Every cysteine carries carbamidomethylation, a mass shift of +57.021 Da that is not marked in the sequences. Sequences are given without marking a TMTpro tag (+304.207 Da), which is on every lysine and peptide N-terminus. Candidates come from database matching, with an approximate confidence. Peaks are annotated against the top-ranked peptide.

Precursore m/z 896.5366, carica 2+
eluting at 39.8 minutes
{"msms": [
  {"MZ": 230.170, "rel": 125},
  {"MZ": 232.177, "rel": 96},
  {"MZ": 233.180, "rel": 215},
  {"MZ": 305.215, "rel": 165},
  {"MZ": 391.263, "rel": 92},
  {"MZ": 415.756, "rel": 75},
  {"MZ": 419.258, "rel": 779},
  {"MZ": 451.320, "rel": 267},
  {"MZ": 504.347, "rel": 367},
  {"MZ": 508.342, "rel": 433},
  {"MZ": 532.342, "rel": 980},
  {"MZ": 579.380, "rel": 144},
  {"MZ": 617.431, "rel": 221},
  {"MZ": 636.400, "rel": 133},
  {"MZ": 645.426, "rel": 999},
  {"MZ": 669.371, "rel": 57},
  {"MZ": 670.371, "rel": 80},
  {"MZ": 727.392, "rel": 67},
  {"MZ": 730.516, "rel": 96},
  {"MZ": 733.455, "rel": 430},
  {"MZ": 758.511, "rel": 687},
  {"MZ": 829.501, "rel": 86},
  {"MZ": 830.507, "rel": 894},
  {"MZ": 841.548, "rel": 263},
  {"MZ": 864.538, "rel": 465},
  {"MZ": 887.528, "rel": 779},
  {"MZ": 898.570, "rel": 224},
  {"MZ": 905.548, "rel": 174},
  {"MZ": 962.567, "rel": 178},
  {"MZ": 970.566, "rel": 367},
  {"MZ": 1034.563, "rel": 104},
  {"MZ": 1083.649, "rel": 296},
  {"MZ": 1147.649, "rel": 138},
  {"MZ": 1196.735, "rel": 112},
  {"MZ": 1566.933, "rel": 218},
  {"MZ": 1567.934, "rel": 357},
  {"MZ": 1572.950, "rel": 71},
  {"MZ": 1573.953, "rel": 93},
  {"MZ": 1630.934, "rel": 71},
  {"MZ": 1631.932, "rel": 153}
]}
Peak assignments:
451.320 y1 +K
508.342 y2 +G
579.380 y3 +A
636.400 y4 +G
733.455 y5 +P
830.507 y6 +P
415.756 y6(2+)
887.528 y7 +G
1034.563 y8 +M(+15.99)
1147.649 y9 +L
419.258 b1 +N
532.342 b2 +I
645.426 b3 +I
758.511 b4 +L
905.548 b5 +M(+15.99)
962.567 b6 +G
970.566 y8-CH4SO
1083.649 y9-CH4SO
1196.735 y10-CH4SO
841.548 b5-CH4SO
898.570 b6-CH4SO
391.263 a1
504.347 a2
617.431 a3
730.516 a4
864.538 prec-CH4SO(2+)
305.215 intact tag
Best candidate: NIILM(+15.99)GPPGAGK 99%
Modifications: oxidation on M5
Theoretical neutral mass: 1791.0574 Da
Mass error: +0.7 ppm
Share of listed intensity explained: 85%
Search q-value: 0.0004
Organism: Homo sapiens
Neutral mass: 1791.059 Da
Residues whose order the peaks leave open: none

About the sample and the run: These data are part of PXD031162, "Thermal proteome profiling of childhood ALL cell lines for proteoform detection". Species sampled: Homo sapiens. Sample details: material: cells; health: childhood B cell precursor acute lymphoblastic leukemia; extract: soluble protein after heat treatment; fraction: 56. The digest was prepared with trypsin. Measured on Q Exactive HF (HCD).